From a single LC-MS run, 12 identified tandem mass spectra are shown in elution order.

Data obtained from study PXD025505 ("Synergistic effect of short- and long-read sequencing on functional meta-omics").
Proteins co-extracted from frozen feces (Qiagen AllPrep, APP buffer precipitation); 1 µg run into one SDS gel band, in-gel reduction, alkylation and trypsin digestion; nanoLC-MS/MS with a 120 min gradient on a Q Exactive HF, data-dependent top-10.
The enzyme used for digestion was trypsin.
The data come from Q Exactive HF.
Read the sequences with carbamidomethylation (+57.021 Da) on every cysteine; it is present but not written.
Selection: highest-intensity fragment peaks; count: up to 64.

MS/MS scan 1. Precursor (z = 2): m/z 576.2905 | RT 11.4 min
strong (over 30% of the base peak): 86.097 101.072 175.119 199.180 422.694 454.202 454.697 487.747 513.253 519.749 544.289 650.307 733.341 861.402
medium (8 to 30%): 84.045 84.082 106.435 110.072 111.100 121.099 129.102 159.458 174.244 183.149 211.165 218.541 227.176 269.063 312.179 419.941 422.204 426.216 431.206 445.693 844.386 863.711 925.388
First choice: ILQM[+15.9949]HSNHR (secure, 99%)
Formula: C47H78N18O14S
Theoretical neutral mass: 1150.5666 Da
Precursor neutral mass: 1150.566 Da
Residues whose order the peaks leave open: Q3-M4
Marked peaks: imm(Q-17) (84.05), imm(L/I) (86.10), imm(Q) (101.07), imm(H) (110.07), y1 (175.12), a2 (199.18), b2 (227.18), y2 (312.18), y3 (426.22), y7-18^2 (454.20), y7-17^2 (454.70), y8-64^2 (487.75), y4 (513.25), y8^2 (519.75), precursor-64^2 (544.29), y5 (650.31), y7-64 (861.40)

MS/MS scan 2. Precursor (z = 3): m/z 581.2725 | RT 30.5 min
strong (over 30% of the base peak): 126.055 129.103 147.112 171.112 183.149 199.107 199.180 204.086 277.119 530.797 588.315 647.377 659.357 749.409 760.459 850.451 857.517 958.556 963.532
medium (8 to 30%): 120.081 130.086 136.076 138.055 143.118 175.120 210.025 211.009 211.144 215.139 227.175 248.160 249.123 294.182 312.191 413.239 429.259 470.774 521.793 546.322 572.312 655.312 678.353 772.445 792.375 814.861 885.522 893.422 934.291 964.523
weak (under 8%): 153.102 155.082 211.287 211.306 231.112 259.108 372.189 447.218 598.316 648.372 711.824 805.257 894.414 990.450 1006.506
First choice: IGMESSMITHEANGHK (probable, 90%)
Formula: C71H116N22O25S2
Theoretical neutral mass: 1740.7923 Da
Precursor neutral mass: 1740.796 Da
Residues whose order the peaks leave open: M3-M7, E11-H15
Marked peaks: y1-18 (129.10), y1-17 (130.09), a2 (143.12), y1 (147.11), b2-18 (153.10), b2 (171.11), y8^2 (447.22), y6 (655.31), y13-18^2 (711.82), y7 (792.38), y15^2 (814.86), y8 (893.42), y9 (1006.51)

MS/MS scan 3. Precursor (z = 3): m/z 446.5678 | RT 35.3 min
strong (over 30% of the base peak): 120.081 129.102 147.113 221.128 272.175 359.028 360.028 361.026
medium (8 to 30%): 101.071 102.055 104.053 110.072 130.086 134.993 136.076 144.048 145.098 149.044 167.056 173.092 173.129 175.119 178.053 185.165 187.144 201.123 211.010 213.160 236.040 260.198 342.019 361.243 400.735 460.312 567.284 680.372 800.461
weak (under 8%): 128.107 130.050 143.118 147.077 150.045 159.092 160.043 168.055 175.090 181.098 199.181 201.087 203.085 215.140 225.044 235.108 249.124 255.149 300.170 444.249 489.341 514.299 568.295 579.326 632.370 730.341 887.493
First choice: TFMASPATIDRK (probable, 90%)
Formula: C58H96N16O18S
Theoretical neutral mass: 1336.6809 Da
Precursor neutral mass: 1336.682 Da
Residues whose order the peaks leave open: T1-F2, M3-A4, P6-A7, T8-R11
Marked peaks: imm(M) (104.05), imm(F) (120.08), y1-18 (129.10), y1-17 (130.09), y1 (147.11), a2 (221.13), b2 (249.12), y7^2 (400.74), y8^2 (444.25), y4-17 (514.30), y5 (632.37), y7 (800.46), y8 (887.49)

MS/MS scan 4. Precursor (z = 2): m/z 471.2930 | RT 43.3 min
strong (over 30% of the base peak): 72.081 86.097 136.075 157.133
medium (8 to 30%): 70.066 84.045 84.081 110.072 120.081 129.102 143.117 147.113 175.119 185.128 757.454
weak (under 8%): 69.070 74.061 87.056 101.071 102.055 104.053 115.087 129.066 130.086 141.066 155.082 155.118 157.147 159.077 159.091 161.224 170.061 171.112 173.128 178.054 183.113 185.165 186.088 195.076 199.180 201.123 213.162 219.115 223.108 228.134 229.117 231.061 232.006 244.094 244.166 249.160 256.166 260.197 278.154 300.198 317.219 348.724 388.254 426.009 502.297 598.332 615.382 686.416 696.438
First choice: ALAALNAGLK (secure, 99%)
Formula: C42H76N12O12
Theoretical neutral mass: 940.5706 Da
Precursor neutral mass: 940.571 Da
Residues whose order the peaks leave open: A1-L2
Marked peaks: imm(K-17) (84.08), imm(L/I) (86.10), imm(N) (87.06), AG-28 internal (101.07), AG internal (129.07), y1-18 (129.10), y1-17 (130.09), GL-28 internal (143.12), y1 (147.11), a2 (157.13), GL internal (171.11), b2 (185.13), NA internal (186.09), LN internal (228.13), b3 (256.17), y2 (260.20), y3 (317.22), y4 (388.25), y5 (502.30), y6 (615.38), y7 (686.42), y8 (757.45)

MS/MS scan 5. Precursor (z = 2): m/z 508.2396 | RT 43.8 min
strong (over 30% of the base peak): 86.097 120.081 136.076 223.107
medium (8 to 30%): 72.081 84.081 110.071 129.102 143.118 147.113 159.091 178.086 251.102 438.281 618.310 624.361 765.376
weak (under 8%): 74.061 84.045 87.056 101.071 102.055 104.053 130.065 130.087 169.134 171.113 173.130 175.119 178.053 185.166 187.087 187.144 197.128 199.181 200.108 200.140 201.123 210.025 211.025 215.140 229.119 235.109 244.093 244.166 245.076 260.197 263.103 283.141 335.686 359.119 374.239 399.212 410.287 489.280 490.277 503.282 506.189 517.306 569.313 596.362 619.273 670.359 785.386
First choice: SYFDENLK (secure, 99%)
Formula: C46H66N10O16
Theoretical neutral mass: 1014.4658 Da
Precursor neutral mass: 1014.465 Da
Residues whose order the peaks leave open: S1-Y2
Marked peaks: imm(E-18) (84.05), imm(K-17) (84.08), imm(L/I) (86.10), imm(N) (87.06), imm(E) (102.06), imm(F) (120.08), y1-18 (129.10), y1-17 (130.09), imm(Y) (136.08), y1 (147.11), a2 (223.11), FD-28 internal (235.11), EN internal (244.09), DE internal (245.08), b2 (251.10), y2 (260.20), FD internal (263.10), DEN internal (359.12), y3 (374.24), y4 (503.28), FDEN internal (506.19), y5 (618.31), y6 (765.38)
Likely interfering peptide: RPAIWIDTGIHSR, 3+, precursor 507.95. Ions: y1 (175.12), y3 (399.21), b4 (438.28), y5 (569.31), b5 (624.36), y6 (670.36), y7 (785.39)

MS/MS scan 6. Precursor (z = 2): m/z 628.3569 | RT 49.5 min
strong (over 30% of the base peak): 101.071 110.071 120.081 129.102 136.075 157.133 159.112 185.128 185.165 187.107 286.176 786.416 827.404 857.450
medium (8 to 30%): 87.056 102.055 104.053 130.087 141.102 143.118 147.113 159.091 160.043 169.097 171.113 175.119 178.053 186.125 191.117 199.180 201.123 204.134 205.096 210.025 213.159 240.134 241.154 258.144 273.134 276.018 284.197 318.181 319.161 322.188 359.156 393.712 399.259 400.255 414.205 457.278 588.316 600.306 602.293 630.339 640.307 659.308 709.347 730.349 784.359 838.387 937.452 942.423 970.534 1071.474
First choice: SVVIAPTMGPGVK (secure, 99%)
Formula: C56H98N14O16S
Theoretical neutral mass: 1254.7006 Da
Precursor neutral mass: 1254.699 Da
Residues whose order the peaks leave open: S1-V2, P6-T7, P10-V12
Marked peaks: imm(M) (104.05), y1-18 (129.10), y1-17 (130.09), y1 (147.11), a2 (159.11), b2-18 (169.10), b2 (187.11), VIA internal (284.20), b3 (286.18), y8^2 (393.71), b4 (399.26), y4 (400.26), y5 (457.28), y6 (588.32), y8 (786.42), y9 (857.45), y10 (970.53)
Likely interfering peptide: ALEDPAGPWGDK, 2+, precursor 628.30. Ions: b2 (185.13), y3 (319.16), y5 (602.29), y7 (730.35), y8 (827.40), y10 (1071.47)

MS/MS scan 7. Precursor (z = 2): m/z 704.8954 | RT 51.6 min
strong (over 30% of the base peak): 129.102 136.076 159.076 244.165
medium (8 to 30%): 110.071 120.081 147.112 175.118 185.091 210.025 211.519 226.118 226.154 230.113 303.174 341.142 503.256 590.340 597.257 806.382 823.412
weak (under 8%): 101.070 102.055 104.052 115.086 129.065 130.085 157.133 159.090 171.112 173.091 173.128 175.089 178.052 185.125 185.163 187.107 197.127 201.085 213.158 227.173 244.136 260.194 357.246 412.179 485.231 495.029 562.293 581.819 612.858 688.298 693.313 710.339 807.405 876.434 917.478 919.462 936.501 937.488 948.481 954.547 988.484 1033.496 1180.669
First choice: TGAPQDANAILIPK (probable, 90%)
Formula: C62H105N17O20
Theoretical neutral mass: 1407.7722 Da
Precursor neutral mass: 1407.776 Da
Residues whose order the peaks leave open: T1-G2, P4-L11
Marked peaks: imm(Q) (101.07), y1-18 (129.10), y1-17 (130.09), y1 (147.11), b2 (159.08), GAP internal (226.12), y2-18 (226.15), b3 (230.11), y2 (244.17), PQD internal (341.14), y3 (357.25), APQD internal (412.18), y11-17^2 (581.82), y11^2 (590.34), PQDANA internal (597.26)

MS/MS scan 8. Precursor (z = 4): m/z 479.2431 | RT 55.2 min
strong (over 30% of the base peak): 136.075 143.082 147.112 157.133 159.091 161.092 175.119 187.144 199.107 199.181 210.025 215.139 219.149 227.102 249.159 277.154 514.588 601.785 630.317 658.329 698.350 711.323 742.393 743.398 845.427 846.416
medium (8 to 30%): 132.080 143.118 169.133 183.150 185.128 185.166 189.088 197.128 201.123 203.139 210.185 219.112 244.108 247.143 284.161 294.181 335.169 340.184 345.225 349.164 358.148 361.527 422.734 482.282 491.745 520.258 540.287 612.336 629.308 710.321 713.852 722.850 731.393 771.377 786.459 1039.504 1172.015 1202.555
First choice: STIAPEIYGHFSEHLGR (secure, 99%)
Formula: C86H128N24O26
Theoretical neutral mass: 1912.9432 Da
Precursor neutral mass: 1912.943 Da
Residues whose order the peaks leave open: S1-T2, I3-A4, S12-E13, L15-G16
Marked peaks: imm(Y) (136.08), a2 (161.09), y1 (175.12), b2 (189.09), b3-18 (284.16), PEI internal (340.18), y3 (345.23), YGH internal (358.15), y4 (482.28), y8^2 (491.75), y13^3 (514.59), y9^2 (520.26), y10^2 (601.79), y11^2 (658.33), y6 (698.35), y12-18^2 (713.85), y12^2 (722.85), y13^2 (771.38), y7 (845.43), y9 (1039.50), y10 (1202.56)

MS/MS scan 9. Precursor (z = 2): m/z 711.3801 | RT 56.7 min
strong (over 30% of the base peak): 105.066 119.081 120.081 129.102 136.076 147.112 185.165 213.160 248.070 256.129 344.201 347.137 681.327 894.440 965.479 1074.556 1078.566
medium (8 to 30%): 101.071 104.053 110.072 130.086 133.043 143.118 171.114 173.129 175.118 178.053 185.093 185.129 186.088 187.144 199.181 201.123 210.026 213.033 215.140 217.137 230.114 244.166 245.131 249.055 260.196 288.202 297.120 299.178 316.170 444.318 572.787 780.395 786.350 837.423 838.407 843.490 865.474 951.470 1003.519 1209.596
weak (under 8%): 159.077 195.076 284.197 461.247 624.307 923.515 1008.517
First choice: VIMLAGGVGYGTQR (secure, 99%)
Formula: C62H104N18O18S
Theoretical neutral mass: 1420.7497 Da
Precursor neutral mass: 1420.746 Da
Residues whose order the peaks leave open: V1-I2, G11-Q13
Marked peaks: imm(Q) (101.07), imm(M) (104.05), imm(Y) (136.08), y1 (175.12), a2 (185.17), AGG internal (186.09), b2 (213.16), MLA internal (316.17), b3 (344.20), y4 (461.25), y5 (624.31), y6 (681.33), y7 (780.40), y8 (837.42), y9 (894.44), y10 (965.48), y11 (1078.57), y12 (1209.60)

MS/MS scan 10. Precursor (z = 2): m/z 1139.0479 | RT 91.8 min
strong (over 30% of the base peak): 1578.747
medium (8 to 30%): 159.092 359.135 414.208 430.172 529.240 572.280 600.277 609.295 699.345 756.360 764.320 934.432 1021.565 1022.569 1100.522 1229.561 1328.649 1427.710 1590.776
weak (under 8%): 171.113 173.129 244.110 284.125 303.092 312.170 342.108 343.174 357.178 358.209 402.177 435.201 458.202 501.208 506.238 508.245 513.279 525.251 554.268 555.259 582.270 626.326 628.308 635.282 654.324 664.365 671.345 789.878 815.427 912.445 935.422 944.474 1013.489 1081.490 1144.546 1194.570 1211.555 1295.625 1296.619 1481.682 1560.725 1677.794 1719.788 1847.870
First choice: AVADGWVPGETLFGIEEACQK (secure, 99%)
Formula: C101H153N25O33S
Theoretical neutral mass: 2276.0783 Da
Precursor neutral mass: 2276.081 Da
Residues whose order the peaks leave open: A1-V2, A3-D4, G5-W6, G9-E10, G14-I15, C19-K21
Marked peaks: imm(W) (159.09), b2 (171.11), PGE internal (284.13), GWV internal (343.17), b4 (357.18), DGW internal (359.14), ADGW internal (430.17), y3 (435.20), DGWV internal (458.20), y4 (506.24), a6 (572.28), b6-18 (582.27), b6 (600.28), y5 (635.28), a7 (671.35), b7 (699.35), y6 (764.32), y14^2 (789.88), y8 (934.43), y9 (1081.49), y10 (1194.57), y11 (1295.63), y13 (1481.68), y14-18 (1560.73), y14 (1578.75), y15 (1677.79)

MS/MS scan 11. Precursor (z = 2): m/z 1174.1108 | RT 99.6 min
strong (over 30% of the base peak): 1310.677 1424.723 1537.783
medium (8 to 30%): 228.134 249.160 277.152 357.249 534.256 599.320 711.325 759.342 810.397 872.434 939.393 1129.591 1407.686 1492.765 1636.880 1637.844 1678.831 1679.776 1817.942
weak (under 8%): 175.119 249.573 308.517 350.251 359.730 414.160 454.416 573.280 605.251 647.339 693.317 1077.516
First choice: YLTGFEVLNPELVICHLDSK (probable, 90%)
Formula: C107H167N25O32S
Theoretical neutral mass: 2346.1930 Da
Precursor neutral mass: 2346.207 Da
Residues whose order the peaks leave open: Y1-L2, T3-E6, P10-V13, H16-K20
Marked peaks: LN internal (228.13), a2 (249.16), b2 (277.15), y5 (599.32), y11-17^2 (647.34), b6-18 (693.32), b6 (711.33), y6 (759.34), b7 (810.40), y7 (872.43), y11 (1310.68), y12-17 (1407.69), y12 (1424.72), y13 (1537.78), y14 (1636.88)

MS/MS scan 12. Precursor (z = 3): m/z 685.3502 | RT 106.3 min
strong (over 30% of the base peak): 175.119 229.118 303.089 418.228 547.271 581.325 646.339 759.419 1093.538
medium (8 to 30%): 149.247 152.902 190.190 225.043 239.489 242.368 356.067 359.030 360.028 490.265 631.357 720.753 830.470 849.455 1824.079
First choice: EPLPALVEEDMAIVEEAAK (probable, 90%)
Formula: C90H148N20O32S
Theoretical neutral mass: 2053.0289 Da
Precursor neutral mass: 2053.029 Da
Residues whose order the peaks leave open: E1-D10, M11-A12, E16-K19
Marked peaks: VE internal (229.12), y4 (418.23), b5-18 (490.27), y5 (547.27), y6 (646.34), y7 (759.42), b10 (1093.54)